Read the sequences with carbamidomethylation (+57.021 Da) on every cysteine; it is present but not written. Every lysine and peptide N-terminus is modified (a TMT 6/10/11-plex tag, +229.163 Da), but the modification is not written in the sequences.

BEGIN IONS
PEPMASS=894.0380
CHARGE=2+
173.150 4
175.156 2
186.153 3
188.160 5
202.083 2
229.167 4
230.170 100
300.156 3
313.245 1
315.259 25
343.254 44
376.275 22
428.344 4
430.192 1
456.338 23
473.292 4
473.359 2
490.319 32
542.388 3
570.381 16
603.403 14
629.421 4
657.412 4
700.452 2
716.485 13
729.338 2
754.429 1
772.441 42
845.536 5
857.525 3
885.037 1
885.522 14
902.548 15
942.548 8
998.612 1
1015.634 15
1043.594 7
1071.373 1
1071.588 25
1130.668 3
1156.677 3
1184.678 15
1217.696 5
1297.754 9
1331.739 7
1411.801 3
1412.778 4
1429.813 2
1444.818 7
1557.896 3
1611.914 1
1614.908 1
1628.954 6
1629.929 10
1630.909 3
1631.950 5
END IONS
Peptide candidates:
1. LLNSDLGELINK | 99%
Mods: only the fixed ones | Theoretical neutral mass: 1786.0606 Da | Precursor mass error: +0.5 ppm | Matched intensity: 89% | Backbone bonds with an ion: 11 of 11 | Protein match: Focal adhesion kinase 1 (PTK2, Q05397) | Location: 989-1000 | Taxon: Homo sapiens | Precursor neutral mass: 1786.061 Da
Annotated peaks: intact tag = 230.170 | b1 = 343.254 | b5 = 772.441 | y2 = 490.319 | b8 = 1071.588 | a1 = 315.259 | b2 = 456.338 | y1 = 376.275 | b3 = 570.381 | b9 = 1184.678 | y6 = 902.548 | y7 = 1015.634 | y3 = 603.403 | b6 = 885.522 | y4 = 716.485 | b10 = 1297.754 | b7 = 942.548 | y10 = 1331.739 | y11 = 1444.818 | a8 = 1043.594 | y9 = 1217.696 | y5 = 845.536 | a2 = 428.344 | y2-NH3 = 473.292 | a4 = 629.421 | b4 = 657.412 | a6 = 857.525 | b11 = 1411.801 | a9 = 1156.677 | int LGE = 300.156 | y8 = 1130.668 | a3 = 542.388 | int NS = 202.083 | parent-H2O^2 = 885.037 | int LNSD = 430.192 | b5-H2O = 754.429 | y7-NH3 = 998.612

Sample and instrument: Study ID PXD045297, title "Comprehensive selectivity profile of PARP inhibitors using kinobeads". Sample source (organism): Homo sapiens. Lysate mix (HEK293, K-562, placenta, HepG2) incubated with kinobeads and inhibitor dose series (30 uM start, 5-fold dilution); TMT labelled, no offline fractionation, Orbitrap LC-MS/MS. Conditions of this sample: material: lysate mix of HEK293, K-562, HepG2 cells and placenta; method: kinobeads pull-down, TMT labelled. The enzyme used for digestion was trypsin.